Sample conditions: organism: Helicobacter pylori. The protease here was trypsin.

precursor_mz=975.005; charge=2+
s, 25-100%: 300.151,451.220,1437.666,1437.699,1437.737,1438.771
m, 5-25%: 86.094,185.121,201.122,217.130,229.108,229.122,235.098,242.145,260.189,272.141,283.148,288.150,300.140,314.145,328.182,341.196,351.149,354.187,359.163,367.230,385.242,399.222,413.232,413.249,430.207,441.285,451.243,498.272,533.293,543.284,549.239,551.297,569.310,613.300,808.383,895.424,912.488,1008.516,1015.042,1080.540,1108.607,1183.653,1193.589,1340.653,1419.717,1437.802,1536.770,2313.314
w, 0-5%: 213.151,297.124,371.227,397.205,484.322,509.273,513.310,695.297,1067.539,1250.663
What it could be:
  IDAIVPFNALSLEDFER | 0.99
Modified residues: none
Elemental formula: C89H137N21O28
Bonds covered: 10 of 16
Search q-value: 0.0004
Fragment ions: 1437.699: y12, 300.151: b3, 399.222: internal DAIV, 895.424: y7, 385.242: a4, 1008.516: y8, 86.094: imm. L/I, 229.122: b2, 1193.589: y10, 430.207: internal PFNA, 413.232: b4, 1340.653: y11, 808.383: y6, 1536.770: y13, 201.122: a2, 1419.717: y12-H2O, 549.239: y4-NH3, 695.297: y5